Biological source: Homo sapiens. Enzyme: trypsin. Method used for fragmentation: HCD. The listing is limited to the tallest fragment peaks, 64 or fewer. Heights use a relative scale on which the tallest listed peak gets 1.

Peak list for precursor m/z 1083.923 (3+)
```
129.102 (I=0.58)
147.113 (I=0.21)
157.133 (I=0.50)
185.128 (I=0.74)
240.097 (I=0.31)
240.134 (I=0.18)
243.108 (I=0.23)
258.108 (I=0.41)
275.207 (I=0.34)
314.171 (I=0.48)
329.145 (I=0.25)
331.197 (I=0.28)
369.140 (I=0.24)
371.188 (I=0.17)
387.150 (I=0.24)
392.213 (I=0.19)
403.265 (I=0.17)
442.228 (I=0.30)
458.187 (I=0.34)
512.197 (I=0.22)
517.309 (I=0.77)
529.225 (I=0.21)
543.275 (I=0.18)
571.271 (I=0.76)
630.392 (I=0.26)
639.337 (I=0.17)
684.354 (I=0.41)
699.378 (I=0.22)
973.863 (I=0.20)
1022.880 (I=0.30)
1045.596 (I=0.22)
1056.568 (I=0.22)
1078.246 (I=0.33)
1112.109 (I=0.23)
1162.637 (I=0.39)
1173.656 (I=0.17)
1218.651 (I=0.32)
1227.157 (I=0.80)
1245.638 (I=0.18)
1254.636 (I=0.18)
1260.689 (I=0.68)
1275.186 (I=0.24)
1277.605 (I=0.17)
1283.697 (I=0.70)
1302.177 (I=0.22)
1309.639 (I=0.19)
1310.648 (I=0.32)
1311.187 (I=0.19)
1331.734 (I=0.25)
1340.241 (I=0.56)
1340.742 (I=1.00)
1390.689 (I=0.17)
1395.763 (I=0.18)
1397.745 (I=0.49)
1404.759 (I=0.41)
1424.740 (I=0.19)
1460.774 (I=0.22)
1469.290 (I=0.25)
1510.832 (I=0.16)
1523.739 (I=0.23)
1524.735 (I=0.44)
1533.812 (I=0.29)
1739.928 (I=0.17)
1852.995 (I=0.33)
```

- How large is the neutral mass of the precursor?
  Subtract 1.00728 from the m/z and multiply the result by 3: 3248.747 Da.

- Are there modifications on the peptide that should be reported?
  Nope.

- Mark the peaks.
  147.11 y(1) +K
275.21 y(2) +K
403.27 y(3) +Q
517.31 y(4) +N
630.39 y(5) +I
1045.60 y(9)
1173.66 y(10) +Q
1260.69 y(11) +S
1397.75 y(12) +H
699.38 y(12)^2
1510.83 y(13) +L
1112.11 y(19)^2
1162.64 y(20)^2 +T
1227.16 y(21)^2 +E
1283.70 y(22)^2 +I
1340.24 y(23)^2 +L
1404.76 y(24)^2 +E
185.13 b(2) +LA
314.17 b(3) +E
442.23 b(4) +Q
571.27 b(5) +E
684.35 b(6) +L
1739.93 b(15)
1853.00 b(16) +L
129.10 y(1)-H2O
1218.65 y(21)-NH3^2
1275.19 y(22)-NH3^2
1331.73 y(23)-NH3^2
1395.76 y(24)-H2O^2
1302.18 b(23)-NH3^2
157.13 a(2)
543.28 a(5)
1078.25 precursor-NH3^3
240.10 int. EQ-H2O
243.11 int. QN
258.11 int. EQ
329.15 int. AEQ
369.14 int. EQE-H2O
387.15 int. EQE
458.19 int. AEQE
1340.74 y(23)^2+i

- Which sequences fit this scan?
  - LAEQELIETSERVQLLHSQNTSLINQKK, 0.99